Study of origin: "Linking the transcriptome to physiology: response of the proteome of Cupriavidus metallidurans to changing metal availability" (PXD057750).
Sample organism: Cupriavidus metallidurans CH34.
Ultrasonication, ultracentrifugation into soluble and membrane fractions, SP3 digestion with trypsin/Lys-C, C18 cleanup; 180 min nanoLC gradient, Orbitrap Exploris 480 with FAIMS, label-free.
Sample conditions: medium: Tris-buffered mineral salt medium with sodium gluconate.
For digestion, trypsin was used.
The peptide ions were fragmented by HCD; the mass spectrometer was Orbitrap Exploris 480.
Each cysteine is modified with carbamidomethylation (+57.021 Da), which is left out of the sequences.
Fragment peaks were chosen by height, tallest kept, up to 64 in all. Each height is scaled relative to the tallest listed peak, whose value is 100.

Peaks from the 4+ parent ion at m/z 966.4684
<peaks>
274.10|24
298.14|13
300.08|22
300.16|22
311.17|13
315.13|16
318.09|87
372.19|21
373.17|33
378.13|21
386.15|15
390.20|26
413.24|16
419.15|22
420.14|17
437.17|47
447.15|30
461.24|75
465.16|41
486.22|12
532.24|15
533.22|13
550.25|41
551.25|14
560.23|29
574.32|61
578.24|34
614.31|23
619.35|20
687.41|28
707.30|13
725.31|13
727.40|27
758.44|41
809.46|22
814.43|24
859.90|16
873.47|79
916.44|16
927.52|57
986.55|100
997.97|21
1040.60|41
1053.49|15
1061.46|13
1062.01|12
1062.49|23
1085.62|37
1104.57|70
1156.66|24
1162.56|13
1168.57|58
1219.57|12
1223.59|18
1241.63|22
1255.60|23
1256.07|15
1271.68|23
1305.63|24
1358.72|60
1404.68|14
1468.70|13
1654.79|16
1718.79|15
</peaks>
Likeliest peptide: SN[Deamidated]DFLFTSESVSEGHPDKVADQISDAVLDAILAQDK, 0.85; else anything else, 0.15
Calculated mass: 3861.8432 Da
Mass error: +0.3 ppm
Share of listed intensity explained: 63%
Bond coverage: 15 of 35
Assigned peaks: 274.10 SEG internal | 300.08 b3-H2O | 300.16 LDA internal | 315.13 ADQ internal | 318.09 b3 | 372.19 y3-H2O | 373.17 y3-NH3 | 378.13 N[Deamidated]DF internal | 390.20 y3 | 413.24 LDAI internal | 437.17 a4 | 447.15 b4-H2O | 461.24 y4 | 465.16 b4 | 550.25 a5 | 560.23 b5-H2O | 574.32 y5 | 578.24 b5 | 687.41 y6 | 707.30 b6-H2O | 725.31 b6 | 727.40 y14-H2O++ | 758.44 y7 | 873.47 y8 | 986.55 y9 | 1085.62 y10 | 1104.57 y21-NH3++ | 1156.66 y11 | 1271.68 y12 | 1358.72 y13